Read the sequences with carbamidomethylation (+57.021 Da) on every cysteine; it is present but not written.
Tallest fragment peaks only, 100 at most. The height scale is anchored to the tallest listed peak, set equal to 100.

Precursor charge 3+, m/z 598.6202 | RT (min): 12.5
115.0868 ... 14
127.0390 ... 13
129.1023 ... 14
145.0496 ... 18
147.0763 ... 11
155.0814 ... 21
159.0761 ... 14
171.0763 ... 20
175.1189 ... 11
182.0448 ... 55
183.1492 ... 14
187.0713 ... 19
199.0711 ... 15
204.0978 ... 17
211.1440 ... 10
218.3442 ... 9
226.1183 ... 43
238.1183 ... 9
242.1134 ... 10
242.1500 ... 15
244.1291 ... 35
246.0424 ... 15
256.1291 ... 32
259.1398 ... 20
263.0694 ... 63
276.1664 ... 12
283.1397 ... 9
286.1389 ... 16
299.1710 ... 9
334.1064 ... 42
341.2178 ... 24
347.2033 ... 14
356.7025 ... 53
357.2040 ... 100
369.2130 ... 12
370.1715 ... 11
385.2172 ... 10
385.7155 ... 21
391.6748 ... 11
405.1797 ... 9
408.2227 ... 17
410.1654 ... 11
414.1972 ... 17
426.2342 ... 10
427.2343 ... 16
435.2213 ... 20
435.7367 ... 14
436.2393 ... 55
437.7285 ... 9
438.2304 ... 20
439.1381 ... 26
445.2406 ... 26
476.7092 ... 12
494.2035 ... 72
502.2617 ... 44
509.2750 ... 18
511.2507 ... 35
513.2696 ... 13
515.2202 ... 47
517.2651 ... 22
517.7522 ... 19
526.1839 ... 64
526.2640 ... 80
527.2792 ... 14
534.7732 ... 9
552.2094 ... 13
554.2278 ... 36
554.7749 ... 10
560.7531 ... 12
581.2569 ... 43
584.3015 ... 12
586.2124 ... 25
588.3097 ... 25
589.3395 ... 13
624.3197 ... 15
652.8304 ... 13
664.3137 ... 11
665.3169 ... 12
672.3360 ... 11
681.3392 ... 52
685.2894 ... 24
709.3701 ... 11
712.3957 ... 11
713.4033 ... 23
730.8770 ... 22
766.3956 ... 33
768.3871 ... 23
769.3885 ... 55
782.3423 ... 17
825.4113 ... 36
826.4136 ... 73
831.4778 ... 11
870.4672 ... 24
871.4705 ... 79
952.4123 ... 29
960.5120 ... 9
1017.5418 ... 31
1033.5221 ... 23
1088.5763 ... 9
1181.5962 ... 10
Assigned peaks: none
Interpretation: unknown
Precursor neutral mass: 1792.839 Da

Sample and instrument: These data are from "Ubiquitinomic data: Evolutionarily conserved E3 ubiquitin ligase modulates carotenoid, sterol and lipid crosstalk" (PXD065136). Sample species: Phaffia rhodozyma. The digest was prepared with trypsin. MS2 spectra: HCD, acquired on Q Exactive HF-X.